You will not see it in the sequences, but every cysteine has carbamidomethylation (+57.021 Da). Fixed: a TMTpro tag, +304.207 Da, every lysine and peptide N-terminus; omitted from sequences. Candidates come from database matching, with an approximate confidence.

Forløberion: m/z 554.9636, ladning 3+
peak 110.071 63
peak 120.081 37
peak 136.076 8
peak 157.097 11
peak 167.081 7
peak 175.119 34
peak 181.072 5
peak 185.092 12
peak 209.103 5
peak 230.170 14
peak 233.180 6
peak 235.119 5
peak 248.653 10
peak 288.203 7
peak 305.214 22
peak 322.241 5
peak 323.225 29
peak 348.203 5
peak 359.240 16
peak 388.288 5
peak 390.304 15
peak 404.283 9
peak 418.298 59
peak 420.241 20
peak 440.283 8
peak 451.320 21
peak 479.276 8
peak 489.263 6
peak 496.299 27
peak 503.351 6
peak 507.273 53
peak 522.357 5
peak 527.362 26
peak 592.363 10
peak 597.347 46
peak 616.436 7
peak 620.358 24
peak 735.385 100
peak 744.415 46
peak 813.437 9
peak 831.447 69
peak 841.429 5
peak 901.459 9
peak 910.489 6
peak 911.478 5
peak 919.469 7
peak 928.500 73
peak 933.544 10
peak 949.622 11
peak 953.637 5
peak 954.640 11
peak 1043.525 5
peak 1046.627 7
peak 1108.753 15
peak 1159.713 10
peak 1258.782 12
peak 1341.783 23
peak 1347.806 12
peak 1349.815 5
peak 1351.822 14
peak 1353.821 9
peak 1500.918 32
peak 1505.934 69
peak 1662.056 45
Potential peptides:
  DSLDPSFTHALR | very strong
Cleavages seen: 11 of 11
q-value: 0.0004
From protein: KH domain-containing, RNA-binding, signal transduction-associated protein 3 (Khdrbs3, Q9JLP1)
Neutral mass: 1661.869 Da
Residues whose order the peaks leave open: none
Interpreted peaks:
peak 110.071 63 Imm-H
peak 120.081 37 Imm-F
peak 136.076 8 ?
peak 157.097 11 internal PS-CO
peak 167.081 7 internal PS-H2O
peak 175.119 34 y1+
peak 181.072 5 ?
peak 185.092 12 internal PS
peak 209.103 5 internal HA
peak 230.170 14 ?
peak 233.180 6 ?
peak 235.119 5 ?
peak 248.653 10 y4++
peak 288.203 7 y2+
peak 305.214 22 whole tag
peak 322.241 5 ?
peak 323.225 29 ?
peak 348.203 5 ?
peak 359.240 16 y3+
peak 388.288 5 ?
peak 390.304 15 ?
peak 404.283 9 ?
peak 418.298 59 ?
peak 420.241 20 b1+
peak 440.283 8 ?
peak 451.320 21 ?
peak 479.276 8 a2+
peak 489.263 6 b2-H2O+
peak 496.299 27 y4+
peak 503.351 6 ?
peak 507.273 53 b2+
peak 522.357 5 ?
peak 527.362 26 ?
peak 592.363 10 a3+
peak 597.347 46 y5+
peak 616.436 7 ?
peak 620.358 24 b3+
peak 735.385 100 b4+
peak 744.415 46 y6+
peak 813.437 9 y7-H2O+
peak 831.447 69 y7+
peak 841.429 5 ?
peak 901.459 9 b6-H2O+
peak 910.489 6 y8-H2O+
peak 911.478 5 y8-NH3+
peak 919.469 7 b6+
peak 928.500 73 y8+
peak 933.544 10 ?
peak 949.622 11 ?
peak 953.637 5 ?
peak 954.640 11 ?
peak 1043.525 5 y9+
peak 1046.627 7 ?
peak 1108.753 15 ?
peak 1159.713 10 ?
peak 1258.782 12 ?
peak 1341.783 23 ?
peak 1347.806 12 ?
peak 1349.815 5 ?
peak 1351.822 14 ?
peak 1353.821 9 ?
peak 1500.918 32 ?
peak 1505.934 69 ?
peak 1662.056 45 ?

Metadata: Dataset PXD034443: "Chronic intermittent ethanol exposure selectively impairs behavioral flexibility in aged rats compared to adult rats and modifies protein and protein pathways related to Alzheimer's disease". Species: Rattus norvegicus. Digested with trypsin. The instrument used was Q Exactive HF.